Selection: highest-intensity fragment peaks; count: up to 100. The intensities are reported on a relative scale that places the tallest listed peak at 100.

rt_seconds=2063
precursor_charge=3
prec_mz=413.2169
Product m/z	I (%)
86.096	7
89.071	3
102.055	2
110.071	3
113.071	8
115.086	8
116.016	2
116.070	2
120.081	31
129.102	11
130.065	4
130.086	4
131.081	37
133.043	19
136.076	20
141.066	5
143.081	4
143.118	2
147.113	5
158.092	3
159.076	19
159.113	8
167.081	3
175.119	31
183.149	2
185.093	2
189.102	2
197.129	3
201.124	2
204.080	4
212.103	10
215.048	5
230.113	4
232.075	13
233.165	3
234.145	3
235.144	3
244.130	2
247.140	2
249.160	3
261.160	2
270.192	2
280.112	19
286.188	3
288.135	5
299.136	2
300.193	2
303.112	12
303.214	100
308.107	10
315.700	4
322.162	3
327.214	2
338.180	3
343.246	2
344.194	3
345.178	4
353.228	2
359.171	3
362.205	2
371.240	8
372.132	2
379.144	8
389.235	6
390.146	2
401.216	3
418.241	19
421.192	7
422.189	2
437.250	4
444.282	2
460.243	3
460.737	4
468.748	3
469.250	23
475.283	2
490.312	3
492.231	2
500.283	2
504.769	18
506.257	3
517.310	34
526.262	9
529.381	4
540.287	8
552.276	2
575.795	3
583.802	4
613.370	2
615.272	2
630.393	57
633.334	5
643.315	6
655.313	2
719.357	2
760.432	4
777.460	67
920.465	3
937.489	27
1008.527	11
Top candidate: ASAAC[Carbamidomethyl]FLVDKR [99%]
PTMs: carbamidomethylation on C5 | Monoisotopic mass: 1236.6285 Da | Precursor error: +0.3 ppm | Bond coverage: 10 of 10 | Source protein: Uncharacterized protein (KIW84_063855, A0A9D4WAY4) | Taxon: Pisum sativum
Peak annotations: L/I immonium = 86.096; int AA-CO = 115.086; F immonium = 120.081; a(2) = 131.081; C(cam) immonium = 133.043; b(2)-H2O = 141.066; int AA = 143.081; y(1)-NH3 = 158.092; b(2) = 159.076; y(1) = 175.119; int AC[Carbamidomethyl]-CO = 204.080; b(3)-H2O = 212.103; b(3) = 230.113; int AC[Carbamidomethyl] = 232.075; int FL-CO = 233.165; int DK = 244.130; int FL = 261.160; int C[Carbamidomethyl]F-CO = 280.112; y(2)-NH3 = 286.188; int AAC[Carbamidomethyl] = 303.112; y(2) = 303.214; int C[Carbamidomethyl]F = 308.107; y(5) 2+ = 315.700; int AC[Carbamidomethyl]F = 379.144; y(6) 2+ = 389.235; int SAAC[Carbamidomethyl] = 390.146; y(3)-NH3 = 401.216; y(3) = 418.241; int C[Carbamidomethyl]FL = 421.192; y(7)-H2O 2+ = 460.243; y(7)-NH3 2+ = 460.737; y(7) 2+ = 469.250; int AC[Carbamidomethyl]FL = 492.231; y(4)-NH3 = 500.283; y(8) 2+ = 504.769; y(4) = 517.310; y(9) 2+ = 540.287; y(10) 2+ = 583.802; y(5)-NH3 = 613.370; y(5) = 630.393; y(6)-NH3 = 760.432; y(6) = 777.460; y(7)-NH3 = 920.465; y(7) = 937.489; y(8) = 1008.527
Probably co-isolated: RLTFDEIQSK, charge 3, m/z 412.89; its peaks: y(1) = 147.113; y(2) = 234.145; b(2) = 270.192; y(3) = 362.205; b(3) = 371.240; b(5) = 633.334; y(6) = 719.357

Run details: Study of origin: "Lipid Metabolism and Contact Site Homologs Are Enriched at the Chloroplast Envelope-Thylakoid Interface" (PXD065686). The sample analysed here came from Lathyrus oleraceus. Pea chloroplasts were lysed, and membranes were separated on discontinuous then continuous sucrose gradients. Fractions were TCA-precipitated, gel-loaded and digested in-gel with trypsin. Peptides were run by nano-LC-MS/MS on a CSH C18 column with an Orbitrap Eclipse and searched with Mascot. The proteins underwent trypsin digestion. The data come from Orbitrap Eclipse.